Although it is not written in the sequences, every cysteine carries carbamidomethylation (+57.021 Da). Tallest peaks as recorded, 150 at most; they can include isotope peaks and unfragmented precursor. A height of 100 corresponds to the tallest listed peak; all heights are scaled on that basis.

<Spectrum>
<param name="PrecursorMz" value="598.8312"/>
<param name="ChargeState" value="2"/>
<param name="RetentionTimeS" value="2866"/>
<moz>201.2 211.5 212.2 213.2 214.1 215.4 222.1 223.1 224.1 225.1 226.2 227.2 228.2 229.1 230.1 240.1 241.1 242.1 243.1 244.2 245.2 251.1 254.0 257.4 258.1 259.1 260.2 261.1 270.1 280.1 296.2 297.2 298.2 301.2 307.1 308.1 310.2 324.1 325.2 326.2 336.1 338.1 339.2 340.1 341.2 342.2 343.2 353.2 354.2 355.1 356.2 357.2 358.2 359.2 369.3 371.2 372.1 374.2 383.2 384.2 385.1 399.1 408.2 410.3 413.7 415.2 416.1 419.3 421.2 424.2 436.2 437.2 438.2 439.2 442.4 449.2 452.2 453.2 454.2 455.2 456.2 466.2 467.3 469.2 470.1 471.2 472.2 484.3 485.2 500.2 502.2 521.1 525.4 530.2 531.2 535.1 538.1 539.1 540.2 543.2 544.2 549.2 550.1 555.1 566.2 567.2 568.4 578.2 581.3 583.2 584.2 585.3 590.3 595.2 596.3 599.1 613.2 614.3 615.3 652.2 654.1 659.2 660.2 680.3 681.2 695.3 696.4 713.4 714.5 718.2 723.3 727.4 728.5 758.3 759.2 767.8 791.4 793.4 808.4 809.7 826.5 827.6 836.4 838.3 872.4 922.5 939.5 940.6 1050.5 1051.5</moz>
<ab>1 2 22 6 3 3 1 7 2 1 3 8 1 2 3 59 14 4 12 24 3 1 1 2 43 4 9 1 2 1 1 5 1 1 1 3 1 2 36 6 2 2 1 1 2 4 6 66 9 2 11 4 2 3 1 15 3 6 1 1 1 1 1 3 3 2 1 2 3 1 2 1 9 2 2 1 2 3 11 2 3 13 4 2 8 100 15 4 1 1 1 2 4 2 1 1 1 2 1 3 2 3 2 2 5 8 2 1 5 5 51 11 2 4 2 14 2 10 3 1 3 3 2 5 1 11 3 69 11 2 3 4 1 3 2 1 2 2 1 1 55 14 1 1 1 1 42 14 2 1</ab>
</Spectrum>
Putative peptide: [-17.0265]-QTEQIASLVPK
Assignment confidence: high
PTMs: cyclisation to pyroglutamate on the N-terminus
Elemental formula: C53H89N13O18
Share of listed intensity explained: 13%
Cleavages seen: 6 of 10
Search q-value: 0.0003
Source protein: Indole-3-glycerol phosphate synthase (trpC, P03964)
Protein positions: 190-200
Organism: Bacillus subtilis
Measured neutral mass: 1195.648 Da
Marked peaks:
226.2: y2-H2O
227.2: y2-NH3
244.2: y2
324.1: b3-H2O
325.2: y3-H2O or b3-NH3
342.2: b3
343.2: y3
438.2: y4-H2O
439.2: y4-H2O isotope
452.2: b4-H2O
453.2: b4-NH3
456.2: y4
470.1: b4
525.4: y5-H2O
566.2: b5-NH3
583.2: b5
614.3: y6
615.3: y6 isotope
723.3: b7-H2O

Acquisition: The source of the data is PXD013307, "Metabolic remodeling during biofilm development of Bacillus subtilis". The sample was taken from Bacillus subtilis subsp. subtilis NCIB 3610 = ATCC 6051 = DSM 10. Recorded for this sample: strain: NCIB 3610; material: pellicle biofilm cells; time: 28 h. Proteolytic enzyme: trypsin. Spectra were acquired by HCD fragmentation. Fragment tolerance: 0.5 m/z.